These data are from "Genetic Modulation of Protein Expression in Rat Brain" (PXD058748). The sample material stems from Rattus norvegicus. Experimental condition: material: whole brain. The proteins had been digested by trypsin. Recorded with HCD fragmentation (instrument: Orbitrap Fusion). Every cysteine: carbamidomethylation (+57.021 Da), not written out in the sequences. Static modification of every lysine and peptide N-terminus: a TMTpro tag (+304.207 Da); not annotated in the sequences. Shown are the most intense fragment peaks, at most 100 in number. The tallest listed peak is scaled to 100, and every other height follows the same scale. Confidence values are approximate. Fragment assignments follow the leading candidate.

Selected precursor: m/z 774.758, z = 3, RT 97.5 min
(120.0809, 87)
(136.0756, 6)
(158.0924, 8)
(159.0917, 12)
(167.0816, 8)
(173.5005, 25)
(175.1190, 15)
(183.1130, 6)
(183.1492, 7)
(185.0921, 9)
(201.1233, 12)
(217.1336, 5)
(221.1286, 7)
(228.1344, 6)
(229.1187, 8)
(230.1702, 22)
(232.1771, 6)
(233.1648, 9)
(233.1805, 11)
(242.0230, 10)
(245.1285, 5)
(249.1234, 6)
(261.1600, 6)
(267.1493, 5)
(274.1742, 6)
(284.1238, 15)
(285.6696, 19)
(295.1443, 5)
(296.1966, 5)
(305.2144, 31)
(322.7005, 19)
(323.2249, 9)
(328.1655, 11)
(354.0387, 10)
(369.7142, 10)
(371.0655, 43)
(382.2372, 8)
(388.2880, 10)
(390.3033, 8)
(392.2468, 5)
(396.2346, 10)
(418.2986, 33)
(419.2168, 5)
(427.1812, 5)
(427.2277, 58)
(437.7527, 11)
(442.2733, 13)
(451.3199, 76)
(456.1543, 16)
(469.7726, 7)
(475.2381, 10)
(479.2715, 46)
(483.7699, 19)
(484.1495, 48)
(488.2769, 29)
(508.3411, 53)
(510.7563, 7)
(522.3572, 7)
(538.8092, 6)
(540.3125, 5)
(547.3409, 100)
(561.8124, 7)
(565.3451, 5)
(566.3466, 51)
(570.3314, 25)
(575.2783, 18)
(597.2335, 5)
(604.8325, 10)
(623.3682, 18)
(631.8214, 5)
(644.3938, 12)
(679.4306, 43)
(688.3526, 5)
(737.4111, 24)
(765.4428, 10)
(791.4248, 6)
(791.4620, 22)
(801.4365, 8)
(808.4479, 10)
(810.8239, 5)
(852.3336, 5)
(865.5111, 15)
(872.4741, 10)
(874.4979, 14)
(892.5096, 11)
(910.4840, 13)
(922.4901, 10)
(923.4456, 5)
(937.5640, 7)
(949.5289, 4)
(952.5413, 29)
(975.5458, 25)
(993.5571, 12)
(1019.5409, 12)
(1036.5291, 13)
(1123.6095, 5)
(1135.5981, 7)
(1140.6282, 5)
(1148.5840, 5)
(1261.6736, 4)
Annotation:
547.34  b2
120.08  imm F
451.32  y1
508.34  y2
418.30  b1
305.21  intact tag
975.55  b6-H2O
737.41  y4
791.46  b4
623.37  y3
874.50  b5-H2O
644.39  b3
993.56  b6
892.51  b5
922.49  y6
808.45  y5
390.30  a1
791.42  y5-NH3
1140.63  b7
Assignment: IEPFTTFFLNANDGK
Reliability: 0.99
Competing matches: -
Modifications: only the fixed ones
Chemical formula: C96[13C]14H166N20[15N]4O30
Calculated mass: 2321.2553 Da
Matched intensity: 35%
Bonds covered: 13 of 14
Source protein: Neurobeachin (Nbea, A0A8I6AP41)
Species: Rattus norvegicus
Order not fixed by the main ion series: F8-L9
Probably co-isolated: EEMASALVHILQSTGK (3+), giving b6 923.45, y6 937.56, b7 1036.53, b8 1135.60